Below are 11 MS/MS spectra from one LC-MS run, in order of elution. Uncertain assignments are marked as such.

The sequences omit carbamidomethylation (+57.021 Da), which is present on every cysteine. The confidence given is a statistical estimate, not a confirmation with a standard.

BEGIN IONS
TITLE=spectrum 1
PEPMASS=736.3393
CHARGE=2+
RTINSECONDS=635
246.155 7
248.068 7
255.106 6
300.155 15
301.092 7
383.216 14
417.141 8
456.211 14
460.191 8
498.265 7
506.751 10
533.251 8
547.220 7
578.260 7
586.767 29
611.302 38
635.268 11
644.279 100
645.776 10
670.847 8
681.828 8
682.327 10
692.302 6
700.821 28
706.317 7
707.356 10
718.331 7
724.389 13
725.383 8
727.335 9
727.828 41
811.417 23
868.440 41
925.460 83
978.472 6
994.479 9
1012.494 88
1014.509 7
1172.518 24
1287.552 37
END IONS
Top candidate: AIDCSGGSLNNHAR (firm, 99%)
Intensity explained: 84%
Bond coverage: 11 of 13
Measured neutral mass: 1470.664 Da
Assignments: y2 = 246.155 | int CS = 248.068 | b3 = 300.155 | y3 = 383.216 | b4 = 460.191 | y10++ = 506.751 | b5 = 547.220 | y11++ = 586.767 | y5 = 611.302 | y12-H2O++ = 635.268 | y12++ = 644.279 | y13-NH3++ = 692.302 | y13++ = 700.821 | y6-NH3 = 707.356 | y6 = 724.389 | precursor-H2O++ = 727.335 | precursor-NH3++ = 727.828 | y7 = 811.417 | y8 = 868.440 | y9 = 925.460 | y10-H2O = 994.479 | y10 = 1012.494 | y11 = 1172.518 | y12 = 1287.552

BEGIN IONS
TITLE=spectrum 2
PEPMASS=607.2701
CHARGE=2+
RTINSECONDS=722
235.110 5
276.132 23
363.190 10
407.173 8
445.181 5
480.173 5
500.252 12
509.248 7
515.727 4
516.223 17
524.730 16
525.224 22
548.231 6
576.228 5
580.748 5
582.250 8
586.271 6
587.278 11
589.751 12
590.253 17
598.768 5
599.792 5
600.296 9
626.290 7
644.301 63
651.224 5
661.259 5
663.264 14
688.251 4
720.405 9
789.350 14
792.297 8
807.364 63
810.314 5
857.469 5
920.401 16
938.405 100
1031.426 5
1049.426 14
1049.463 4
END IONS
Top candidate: FQMYGSHSEK (firm, 99%)
Intensity explained: 68%
Bond coverage: 6 of 9
Measured neutral mass: 1212.526 Da
Assignments: b2 = 276.132 | y3 = 363.190 | b3 = 407.173 | int YGSH = 445.181 | y4 = 500.252 | y9-H2O++ = 524.730 | y9-NH3++ = 525.224 | y5 = 587.278 | y6-H2O = 626.290 | y6 = 644.301 | y7-H2O = 789.350 | y7 = 807.364 | y8-H2O = 920.401 | y8 = 938.405 | b9-H2O = 1049.426

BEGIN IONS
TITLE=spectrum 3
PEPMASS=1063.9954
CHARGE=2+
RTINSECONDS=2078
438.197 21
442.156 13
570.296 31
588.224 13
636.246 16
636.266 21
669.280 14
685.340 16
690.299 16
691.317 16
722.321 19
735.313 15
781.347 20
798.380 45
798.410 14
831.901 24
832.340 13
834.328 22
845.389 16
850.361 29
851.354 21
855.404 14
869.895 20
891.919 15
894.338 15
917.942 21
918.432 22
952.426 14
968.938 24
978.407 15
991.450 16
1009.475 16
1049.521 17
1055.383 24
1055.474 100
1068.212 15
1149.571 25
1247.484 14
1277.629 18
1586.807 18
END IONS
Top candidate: YEQQSDVQTHINNPYYK (good, 90%)
Intensity explained: 44%
Bond coverage: 7 of 16
Measured neutral mass: 2125.976 Da
Assignments: y4 = 570.296 | b5 = 636.266 | b12++ = 722.321 | y6-NH3 = 781.347 | y6 = 798.380 | b7-H2O = 832.340 | y14-NH3++ = 845.389 | b7 = 850.361 | y15++ = 917.942 | b8 = 978.407 | precursor-NH3++ = 1055.474 | y9 = 1149.571 | y10 = 1277.629

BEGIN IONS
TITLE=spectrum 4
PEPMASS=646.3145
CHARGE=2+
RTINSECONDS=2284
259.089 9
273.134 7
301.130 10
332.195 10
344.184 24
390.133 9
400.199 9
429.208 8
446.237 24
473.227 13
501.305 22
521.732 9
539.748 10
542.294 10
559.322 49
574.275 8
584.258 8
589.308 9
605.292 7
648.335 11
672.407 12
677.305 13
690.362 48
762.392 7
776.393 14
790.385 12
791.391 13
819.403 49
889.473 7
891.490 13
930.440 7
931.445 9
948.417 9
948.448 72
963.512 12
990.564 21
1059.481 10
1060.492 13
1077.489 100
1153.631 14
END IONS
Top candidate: TLEEEMLNGQK (firm, 99%)
Intensity explained: 63%
Bond coverage: 7 of 10
Measured neutral mass: 1290.614 Da
Assignments: y3 = 332.195 | b3 = 344.184 | int EEM = 390.133 | y4-NH3 = 429.208 | y4 = 446.237 | b4 = 473.227 | y5-NH3 = 542.294 | y5 = 559.322 | b5-H2O = 584.258 | y6 = 690.362 | y7 = 819.403 | y8-H2O = 930.440 | y8 = 948.448 | y9-H2O = 1059.481 | y9-H2O isotope = 1060.492 | y9 = 1077.489
Probable co-eluting peptide: HYVGYGLPLSGK, charge 2, m/z 645.85; its peaks: b2 = 301.130 | b3 = 400.199 | y5 = 501.305 | b6 = 677.305 | b7 = 790.385 | y9 = 891.490 | y10 = 990.564 | y11 = 1153.631

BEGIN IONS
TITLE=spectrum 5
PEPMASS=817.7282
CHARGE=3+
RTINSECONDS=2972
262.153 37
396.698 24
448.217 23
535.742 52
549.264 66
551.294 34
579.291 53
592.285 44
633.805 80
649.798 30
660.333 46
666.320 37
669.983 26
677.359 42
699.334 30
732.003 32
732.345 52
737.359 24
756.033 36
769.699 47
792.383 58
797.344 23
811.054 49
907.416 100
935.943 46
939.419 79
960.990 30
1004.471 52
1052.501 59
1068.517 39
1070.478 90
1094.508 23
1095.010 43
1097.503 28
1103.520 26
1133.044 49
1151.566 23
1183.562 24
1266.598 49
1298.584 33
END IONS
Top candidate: SVESELETDTKKDDTILEGDAR (tentative, 60%); something else (tentative, 40%)
Measured neutral mass: 2450.163 Da
Assignments: y6 = 660.333 | y19++ = 1068.517 | b20-H2O++ = 1094.508 | b20-NH3++ = 1095.010 | b20++ = 1103.520 | y20++ = 1133.044

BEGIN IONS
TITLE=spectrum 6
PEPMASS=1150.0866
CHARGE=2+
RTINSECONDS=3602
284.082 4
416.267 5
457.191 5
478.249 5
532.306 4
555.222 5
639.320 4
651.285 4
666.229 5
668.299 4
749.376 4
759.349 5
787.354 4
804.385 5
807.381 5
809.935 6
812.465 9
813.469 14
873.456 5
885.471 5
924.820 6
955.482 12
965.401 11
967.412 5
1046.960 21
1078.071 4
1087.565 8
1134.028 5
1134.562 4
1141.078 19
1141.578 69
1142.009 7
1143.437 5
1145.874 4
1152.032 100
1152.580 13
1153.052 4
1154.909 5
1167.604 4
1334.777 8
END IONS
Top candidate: QYVYNHCPAIAAVGPIEQLR (tentative, 45%); QYVYNHCPAVAALGPIEQLR (speculative, 10%); something else (tentative, 45%)
Different peptides fit this precursor.
Measured neutral mass: 2298.159 Da
Assignments (best match): y3 = 416.267 | b5-NH3 = 651.285 | b5 = 668.299 | b6-H2O = 787.354 | y7 = 812.465 | y16++ = 873.456 | b7 = 965.401 | precursor-H2O++ = 1141.078 | precursor-NH3++ = 1141.578 | y13 = 1334.777

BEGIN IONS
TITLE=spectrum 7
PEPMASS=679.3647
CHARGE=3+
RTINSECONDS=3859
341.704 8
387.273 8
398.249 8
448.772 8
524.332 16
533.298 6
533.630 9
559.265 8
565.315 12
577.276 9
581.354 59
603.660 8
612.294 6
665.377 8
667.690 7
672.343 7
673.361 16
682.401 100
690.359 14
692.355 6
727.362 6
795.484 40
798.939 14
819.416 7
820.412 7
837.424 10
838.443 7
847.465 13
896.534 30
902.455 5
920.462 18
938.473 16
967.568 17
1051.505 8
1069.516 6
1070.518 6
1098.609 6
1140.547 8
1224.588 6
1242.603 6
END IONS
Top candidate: EVNPHLFTMATLTGHVIR (firm, 99%)
Intensity explained: 89%
Bond coverage: 13 of 17
Measured neutral mass: 2035.072 Da
Assignments: y6++ = 341.704 | y3 = 387.273 | y7++ = 398.249 | y8++ = 448.772 | y4 = 524.332 | b5-H2O = 559.265 | y15+++ = 565.315 | b5 = 577.276 | y5 = 581.354 | b11-H2O++ = 612.294 | y6-NH3 = 665.377 | b6-H2O = 672.343 | precursor-H2O+++ = 673.361 | y6 = 682.401 | b6 = 690.359 | int PHLFTM = 727.362 | y7 = 795.484 | y14++ = 798.939 | b7-H2O = 819.416 | b7-H2O isotope = 820.412 | b7 = 837.424 | y15++ = 847.465 | y8 = 896.534 | b8-H2O = 920.462 | b8 = 938.473 | y9 = 967.568 | b9-H2O = 1051.505 | b9 = 1069.516 | b9 isotope = 1070.518 | y10 = 1098.609 | b10 = 1140.547

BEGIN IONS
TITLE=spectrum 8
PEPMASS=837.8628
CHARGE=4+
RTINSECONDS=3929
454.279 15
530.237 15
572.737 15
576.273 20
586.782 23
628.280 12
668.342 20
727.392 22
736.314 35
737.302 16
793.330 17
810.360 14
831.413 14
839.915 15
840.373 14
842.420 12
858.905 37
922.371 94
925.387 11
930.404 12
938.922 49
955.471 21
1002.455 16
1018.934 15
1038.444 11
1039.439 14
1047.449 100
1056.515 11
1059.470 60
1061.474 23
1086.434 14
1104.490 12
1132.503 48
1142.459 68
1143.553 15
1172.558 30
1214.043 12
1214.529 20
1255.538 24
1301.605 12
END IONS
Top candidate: KNAFDCGEYGIGCCTNSLELGCDCLGHIK (firm, 99%)
Intensity explained: 75%
Bond coverage: 17 of 28
Measured neutral mass: 3347.422 Da
Assignments: y4 = 454.279 | y9++ = 530.237 | b5 = 576.273 | y10++ = 586.782 | b11++ = 628.280 | y6 = 727.392 | b6 = 736.314 | b7 = 793.330 | y7 = 842.420 | y15++ = 858.905 | b8 = 922.371 | y16-NH3++ = 930.404 | y16++ = 938.922 | y8 = 1002.455 | y17++ = 1018.934 | y18-H2O++ = 1038.444 | y18++ = 1047.449 | y9 = 1059.470 | y20++ = 1132.503 | b10 = 1142.459 | y10 = 1172.558 | y21++ = 1214.043 | b11 = 1255.538 | y11 = 1301.605

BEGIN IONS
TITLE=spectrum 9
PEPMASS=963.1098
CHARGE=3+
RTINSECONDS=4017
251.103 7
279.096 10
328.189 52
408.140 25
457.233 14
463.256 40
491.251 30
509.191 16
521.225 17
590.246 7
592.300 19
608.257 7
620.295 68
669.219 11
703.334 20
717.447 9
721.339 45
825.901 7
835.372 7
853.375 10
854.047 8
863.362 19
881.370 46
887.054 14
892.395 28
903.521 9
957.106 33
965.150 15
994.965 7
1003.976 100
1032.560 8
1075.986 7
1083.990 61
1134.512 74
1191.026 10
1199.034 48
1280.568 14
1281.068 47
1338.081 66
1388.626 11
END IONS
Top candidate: LVDYETCPQM(ox)DETCPEADKLDITK (good, 90%)
Intensity explained: 77%
Bond coverage: 9 of 23
Measured neutral mass: 2886.308 Da
Assignments: b3 = 328.189 | int DYE = 408.140 | a4 = 463.256 | b4 = 491.251 | int DYET = 509.191 | a5 = 592.300 | b5 = 620.295 | b6-H2O = 703.334 | y6 = 717.447 | b6 = 721.339 | b7-H2O = 863.362 | b7 = 881.370 | y8 = 903.521 | precursor-H2O+++ = 957.106 | y17-H2O++ = 994.965 | y17++ = 1003.976 | y9 = 1032.560 | y18++ = 1083.990 | y19++ = 1134.512 | y20++ = 1199.034 | y21++ = 1280.568 | y22++ = 1338.081

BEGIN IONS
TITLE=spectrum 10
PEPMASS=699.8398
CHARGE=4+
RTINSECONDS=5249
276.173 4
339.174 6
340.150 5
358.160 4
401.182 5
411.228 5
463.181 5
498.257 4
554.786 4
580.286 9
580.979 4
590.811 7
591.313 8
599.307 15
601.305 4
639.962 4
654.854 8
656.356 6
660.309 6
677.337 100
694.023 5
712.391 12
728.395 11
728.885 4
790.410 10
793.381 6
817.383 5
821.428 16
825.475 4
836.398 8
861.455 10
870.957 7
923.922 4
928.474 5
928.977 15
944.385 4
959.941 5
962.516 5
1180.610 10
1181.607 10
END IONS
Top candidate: VAANSGFDVLCHAIESYTAIPYNQR (good, 90%)
Intensity explained: 43%
Bond coverage: 6 of 24
Measured neutral mass: 2795.330 Da
Assignments: y5++ = 339.174 | y4 = 580.286 | y5-NH3 = 660.309 | y5 = 677.337 | y6 = 790.410 | b16++ = 836.398 | y7 = 861.455 | b18-NH3++ = 959.941 | y8 = 962.516
Probable co-eluting peptide: EIDVWFKPEEILTWHR, charge 3, m/z 700.03; its peaks: b3 = 358.160 | y3 = 498.257 | y4 = 599.307 | y5 = 712.391 | y6 = 825.475 | y9 = 1180.610

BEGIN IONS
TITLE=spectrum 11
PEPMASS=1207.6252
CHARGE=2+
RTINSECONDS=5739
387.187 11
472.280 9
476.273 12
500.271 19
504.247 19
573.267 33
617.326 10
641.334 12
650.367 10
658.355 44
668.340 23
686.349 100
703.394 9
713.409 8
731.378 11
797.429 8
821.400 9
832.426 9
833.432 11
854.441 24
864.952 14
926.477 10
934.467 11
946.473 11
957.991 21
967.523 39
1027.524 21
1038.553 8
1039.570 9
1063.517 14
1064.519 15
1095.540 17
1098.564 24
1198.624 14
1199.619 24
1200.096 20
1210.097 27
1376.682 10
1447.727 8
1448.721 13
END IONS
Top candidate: EFNLLNAQTTALATEFQYAIR (good, 90%)
Intensity explained: 19%
Bond coverage: 8 of 20
Measured neutral mass: 2413.236 Da
Assignments: b4 = 504.247 | b5 = 617.326 | y5 = 650.367 | b6 = 731.378 | y6 = 797.429 | y15-H2O++ = 833.432 | y7 = 926.477 | y8 = 1027.524 | y9 = 1098.564 | precursor-H2O++ = 1198.624

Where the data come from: In terms of species, the sample is from Adineta vaga. Sample conditions: material: whole animal soluble protein extract. The protein sample was treated with trypsin for digestion. The instrument was timsTOF Pro.